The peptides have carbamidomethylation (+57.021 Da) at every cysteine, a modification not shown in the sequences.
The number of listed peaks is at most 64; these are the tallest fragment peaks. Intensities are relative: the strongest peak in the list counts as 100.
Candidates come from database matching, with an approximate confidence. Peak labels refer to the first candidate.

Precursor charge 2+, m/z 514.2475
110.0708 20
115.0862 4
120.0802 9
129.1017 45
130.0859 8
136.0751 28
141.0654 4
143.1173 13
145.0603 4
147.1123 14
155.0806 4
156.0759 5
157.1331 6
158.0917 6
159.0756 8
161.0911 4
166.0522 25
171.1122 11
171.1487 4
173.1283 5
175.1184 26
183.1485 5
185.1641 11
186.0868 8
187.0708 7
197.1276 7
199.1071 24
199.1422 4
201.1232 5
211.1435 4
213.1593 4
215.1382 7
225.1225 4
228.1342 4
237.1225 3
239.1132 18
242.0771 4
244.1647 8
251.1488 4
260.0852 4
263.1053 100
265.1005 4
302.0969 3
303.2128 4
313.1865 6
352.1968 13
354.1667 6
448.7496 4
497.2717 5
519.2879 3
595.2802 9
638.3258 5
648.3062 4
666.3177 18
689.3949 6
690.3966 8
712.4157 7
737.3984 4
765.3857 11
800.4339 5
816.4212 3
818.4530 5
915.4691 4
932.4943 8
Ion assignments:
ion	m/z
y1 +M(ox)	166.0522
y2 +P	263.1053
b2 +TH	239.1132
b3 +L	352.1968
b5 +QD	595.2802
b6 +A	666.3177
b7 +V	765.3857
y2-CH4SO	199.1071
b6-H2O	648.3062
a6	638.3258
immonium H	110.0708
Proposed sequence: THLQDAVPM(ox) (99%)
Mods: oxidation on M9
Chemical formula: C43H70N12O15S
Calculated monoisotopic mass: 1026.4804 Da
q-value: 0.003
Neutral mass: 1026.480 Da
Specificity: one end was not made by the enzyme

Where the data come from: The sample: organism: human gut metagenome; material: feces (ex vivo cultured gut microbiota). The digestion used trypsin. The instrument in this experiment was Orbitrap Exploris 480; ions were fragmented by HCD.